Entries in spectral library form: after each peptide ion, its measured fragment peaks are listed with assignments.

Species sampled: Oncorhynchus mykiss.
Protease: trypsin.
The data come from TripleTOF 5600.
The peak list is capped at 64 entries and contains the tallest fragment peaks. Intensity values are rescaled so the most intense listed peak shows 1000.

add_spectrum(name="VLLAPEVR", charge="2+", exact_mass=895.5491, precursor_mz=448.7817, msms=[(213.160, 251, "b2"), (217.089, 24), (221.127, 35), (227.099, 24), (227.180, 47), (231.105, 47), (274.188, 71, "y2"), (326.167, 35), (326.243, 120, "b3"), (344.022, 35), (345.019, 71), (397.275, 66, "b4"), (409.237, 35), (427.310, 31), (483.256, 83, "y4-17"), (500.282, 517, "y4"), (541.754, 47), (548.818, 59), (571.317, 407, "y5"), (582.320, 47), (602.432, 59), (609.310, 48), (645.337, 48), (665.376, 35), (671.346, 48), (682.423, 39), (684.402, 1000, "y6"), (701.433, 60), (701.488, 28), (732.278, 24), (738.354, 24), (759.401, 24), (760.302, 24), (783.417, 35), (797.483, 108, "y7"), (799.450, 24), (801.453, 24), (825.341, 24), (966.557, 25), (1128.535, 13)])
Certainty: confident

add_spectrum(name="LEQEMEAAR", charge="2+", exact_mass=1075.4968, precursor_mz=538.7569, msms=[(204.131, 13), (205.094, 20), (209.125, 13), (212.102, 27), (215.138, 101, "a2"), (223.075, 40), (226.155, 27), (230.110, 20), (232.146, 20), (240.106, 47), (243.134, 82, "b2"), (244.167, 68), (246.155, 27, "y2"), (258.108, 67), (261.088, 40), (282.046, 34), (301.180, 54), (317.196, 129, "y3"), (371.196, 47, "b3"), (372.121, 40), (373.137, 81), (408.683, 88, "y7-18^2"), (427.702, 74), (428.224, 34, "y4-18"), (436.707, 1000), (443.261, 40), (446.238, 130, "y4"), (500.283, 217), (501.180, 41), (529.757, 41, "precursor-18^2"), (530.249, 47, "precursor-17^2"), (577.276, 189, "y5"), (615.307, 81), (629.251, 40), (702.341, 302), (705.350, 67), (706.318, 242, "y6"), (707.362, 34), (741.360, 54), (759.362, 481), (760.380, 67), (816.371, 55, "y7-18"), (817.363, 140, "y7-17"), (834.377, 626, "y7"), (835.368, 51), (854.366, 34), (872.408, 546), (891.409, 47), (892.429, 115), (945.405, 27, "y8-18"), (945.477, 20), (946.372, 20), (948.414, 27), (948.471, 34), (959.479, 13), (962.447, 54), (963.429, 198, "y8"), (963.518, 14), (964.409, 40), (1121.450, 13)])
Certainty: confident

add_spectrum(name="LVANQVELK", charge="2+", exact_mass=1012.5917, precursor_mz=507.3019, msms=[(201.122, 26), (213.157, 85, "b2"), (215.096, 26), (226.158, 13), (232.122, 13), (233.157, 13), (237.152, 13), (243.108, 39, "int. NQ"), (246.126, 19), (260.199, 26, "y2"), (284.185, 20), (310.173, 24), (314.147, 32, "int. ANQ"), (338.179, 26), (371.229, 71, "y3-18"), (389.244, 36, "y3"), (442.245, 20, "y8-17^2"), (471.215, 26), (488.305, 26, "y4"), (497.247, 32), (525.219, 32), (542.245, 45), (616.365, 26, "y5"), (638.317, 26), (649.318, 20), (654.363, 20), (655.361, 39), (715.329, 20), (730.408, 78, "y6"), (740.402, 19), (741.406, 34), (767.387, 24), (771.446, 26), (784.411, 26, "y7-17"), (801.449, 1000, "y7"), (860.426, 13), (867.518, 13), (879.473, 13), (885.414, 13), (893.464, 13), (900.510, 87, "y8"), (901.529, 19), (912.375, 13), (925.566, 13)])
Certainty: confident

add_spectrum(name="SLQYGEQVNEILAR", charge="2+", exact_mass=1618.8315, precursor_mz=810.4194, msms=[(201.124, 207, "b2"), (204.105, 82), (228.139, 82), (244.084, 123), (246.124, 123), (247.105, 82), (260.120, 82), (274.117, 82), (288.171, 82), (325.120, 82), (329.188, 291, "b3"), (416.184, 82), (456.240, 82), (461.194, 82), (472.188, 82), (472.333, 82, "y4"), (475.201, 123), (485.272, 82), (511.292, 82), (518.242, 82), (589.240, 84), (604.336, 82), (611.369, 84), (614.346, 82), (628.250, 82), (676.316, 82), (688.321, 82), (700.326, 82), (701.378, 123), (710.346, 84), (715.413, 541, "y6"), (814.484, 164, "y7"), (942.515, 163), (942.571, 123), (961.547, 123), (1071.569, 164, "y9"), (1071.625, 123), (1082.505, 82), (1128.612, 1000, "y10"), (1147.572, 82), (1163.603, 123), (1212.536, 82), (1274.531, 82), (1287.687, 82), (1291.641, 582, "y11"), (1291.743, 82), (1292.689, 53), (1336.645, 43), (1339.705, 82), (1349.592, 82), (1403.680, 82), (1419.719, 248, "y12"), (1432.582, 82), (1497.703, 44)])
Certainty: confident